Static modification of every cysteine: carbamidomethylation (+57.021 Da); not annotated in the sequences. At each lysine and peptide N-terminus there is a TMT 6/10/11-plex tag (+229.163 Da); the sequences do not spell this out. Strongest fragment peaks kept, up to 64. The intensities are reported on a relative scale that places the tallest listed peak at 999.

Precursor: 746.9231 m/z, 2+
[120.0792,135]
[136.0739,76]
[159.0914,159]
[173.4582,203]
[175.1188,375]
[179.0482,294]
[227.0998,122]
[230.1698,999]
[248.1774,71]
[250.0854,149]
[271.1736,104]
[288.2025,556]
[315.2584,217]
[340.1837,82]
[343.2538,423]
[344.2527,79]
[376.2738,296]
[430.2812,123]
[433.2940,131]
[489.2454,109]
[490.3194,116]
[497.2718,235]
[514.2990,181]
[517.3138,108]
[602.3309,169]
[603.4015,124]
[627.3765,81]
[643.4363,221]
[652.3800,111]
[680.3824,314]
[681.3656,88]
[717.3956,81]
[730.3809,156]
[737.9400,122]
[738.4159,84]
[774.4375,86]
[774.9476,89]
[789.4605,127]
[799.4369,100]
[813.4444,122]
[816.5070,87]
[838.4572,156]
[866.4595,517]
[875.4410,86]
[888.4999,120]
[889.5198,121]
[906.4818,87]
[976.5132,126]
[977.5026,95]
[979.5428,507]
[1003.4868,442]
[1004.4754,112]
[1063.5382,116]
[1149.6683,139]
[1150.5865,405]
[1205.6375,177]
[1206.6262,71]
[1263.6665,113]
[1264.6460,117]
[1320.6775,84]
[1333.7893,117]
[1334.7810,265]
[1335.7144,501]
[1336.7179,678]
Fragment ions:
| m/z | ion |
|---|---|
| 175.1188 | y1+ +R |
| 288.2025 | y2+ +L |
| 514.2990 | y4+ +PE |
| 627.3765 | y5+ +L |
| 976.5132 | y7+ +YW |
| 1150.5865 | y9+ +SS |
| 343.2538 | b1+ +L |
| 430.2812 | b2+ +S |
| 517.3138 | b3+ +S |
| 680.3824 | b4+ +Y |
| 866.4595 | b5+ +W |
| 979.5428 | b6+ +L |
| 1205.6375 | b8+ +PE |
| 271.1736 | y2-NH3+ |
| 497.2718 | y4-NH3+ |
| 315.2584 | a1+ |
| 738.4159 | prec-NH3++ |
| 340.1837 | internal-LPE |
| 136.0739 | Imm-Y |
| 159.0914 | Imm-W |
| 230.1698 | tag ion |
Sequence: LSSYWLPELR
ID confidence: very strong, 99%
Modified residues: only the fixed ones
Monoisotopic mass: 1491.8289 Da
Error: +1.9 ppm
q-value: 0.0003
Observed mass: 1491.832 Da
Order taken from the database: P7-E8

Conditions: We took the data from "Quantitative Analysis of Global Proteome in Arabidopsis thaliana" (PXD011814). The analysed material came from Arabidopsis thaliana. Protein cleavage by trypsin. Precursors were fragmented using HCD; instrument: Q Exactive.